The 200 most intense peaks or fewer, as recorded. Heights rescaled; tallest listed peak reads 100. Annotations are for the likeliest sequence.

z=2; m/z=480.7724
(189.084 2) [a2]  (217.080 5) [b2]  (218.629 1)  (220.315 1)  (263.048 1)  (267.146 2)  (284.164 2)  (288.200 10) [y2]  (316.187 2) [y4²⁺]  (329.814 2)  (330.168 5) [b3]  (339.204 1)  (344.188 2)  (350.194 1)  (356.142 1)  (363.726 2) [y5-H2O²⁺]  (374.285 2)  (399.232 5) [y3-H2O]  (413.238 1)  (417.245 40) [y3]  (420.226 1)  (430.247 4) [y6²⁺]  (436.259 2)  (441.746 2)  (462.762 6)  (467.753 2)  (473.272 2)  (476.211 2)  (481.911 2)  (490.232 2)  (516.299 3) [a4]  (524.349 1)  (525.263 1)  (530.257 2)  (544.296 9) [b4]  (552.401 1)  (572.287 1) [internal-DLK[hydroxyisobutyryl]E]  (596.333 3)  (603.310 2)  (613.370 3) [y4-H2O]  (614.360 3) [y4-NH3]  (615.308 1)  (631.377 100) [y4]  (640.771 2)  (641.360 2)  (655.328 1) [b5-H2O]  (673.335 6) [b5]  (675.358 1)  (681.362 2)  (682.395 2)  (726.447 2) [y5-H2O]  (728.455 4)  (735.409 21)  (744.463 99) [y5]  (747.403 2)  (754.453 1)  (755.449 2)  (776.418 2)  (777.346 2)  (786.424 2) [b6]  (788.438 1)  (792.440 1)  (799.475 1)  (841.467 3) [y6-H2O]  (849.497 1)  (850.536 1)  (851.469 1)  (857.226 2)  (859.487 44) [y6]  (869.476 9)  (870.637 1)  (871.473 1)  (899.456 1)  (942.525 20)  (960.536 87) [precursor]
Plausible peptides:
- TDLK[hydroxyisobutyryl]ELR | 90%
Modifications: hydroxyisobutyrylation on K4
Formula: C41H73N11O15
Calculated monoisotopic mass: 959.5288 Da
Mass error: +1.5 ppm
Cleavages seen: 6 of 6
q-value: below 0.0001
Protein: UDP-glucose:glycoprotein glucosyltransferase 1 (Uggt1, Q6P5E4)
Location: 1365-1371
Observed mass: 959.530 Da

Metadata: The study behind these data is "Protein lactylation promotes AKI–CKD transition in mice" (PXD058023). The specimen is from Mus musculus. Sample details: material: kidney. Protease for the digest: trypsin. Measurements were performed with timsTOF Pro as the instrument. Processing: isotope clusters collapsed and converted to charge 1; other peaks left as measured.